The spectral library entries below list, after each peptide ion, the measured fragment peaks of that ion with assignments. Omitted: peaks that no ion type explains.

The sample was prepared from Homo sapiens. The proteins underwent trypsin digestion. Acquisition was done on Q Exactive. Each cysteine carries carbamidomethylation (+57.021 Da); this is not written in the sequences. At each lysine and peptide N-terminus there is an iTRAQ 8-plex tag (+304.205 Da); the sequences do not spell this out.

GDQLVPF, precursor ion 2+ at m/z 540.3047
101.071[8] imm Q
166.087[7] y1
263.139[100] y2
362.232[4] b1
477.258[38] b2
577.321[10] a3
605.316[77] b3
690.408[22] a4
718.403[49] b4
789.477[4] a5
817.473[3] b5
Confidence: fairly confident

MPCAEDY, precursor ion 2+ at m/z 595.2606
102.055[6] imm E
104.053[2] imm M
133.043[5] imm C(cam)
136.076[41] imm Y
182.081[37] y1
279.096[4] y2-18
297.108[12] y2
316.113[3] internal AED
329.128[19] internal PCA
361.118[7] internal CAE
408.255[23] a1
436.250[100] b1
476.145[6] internal CAED
573.198[13] internal PCAED
665.340[2] a3
693.331[7] b3
736.379[2] a4
754.269[2] y6
764.374[3] b4
Confidence: fairly confident

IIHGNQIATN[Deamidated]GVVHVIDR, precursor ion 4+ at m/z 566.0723
101.071[8] imm Q
110.072[100] imm H
112.087[4] imm R-17
129.103[5] internal GV-28
157.097[3] internal GV
158.093[5] y1-17
173.091[4] internal AT
175.119[47] y1
195.088[2] internal HG
209.140[12] internal VH-28
237.134[12] internal VH
273.121[5] y2-17
290.146[2] y2
320.182[19] y5^2
334.722[8] b3^2
363.234[5] b4^2
369.716[4] y6^2
390.301[5] a1
403.231[16] y3
418.294[39] b1
420.248[8] b5^2
437.192[4] internal HGNQ
447.759[4] y8^2
484.284[31] b6^2
502.299[26] y4
531.378[24] b2
540.827[8] b7^2
576.347[12] b8^2
617.858[4] b9-18^2
639.357[23] y5
668.440[4] b3
696.398[4] b17^3
738.428[10] y6
839.497[2] b5
894.518[7] y8
1009.539[5] y9
1110.598[2] y10
Confidence: confident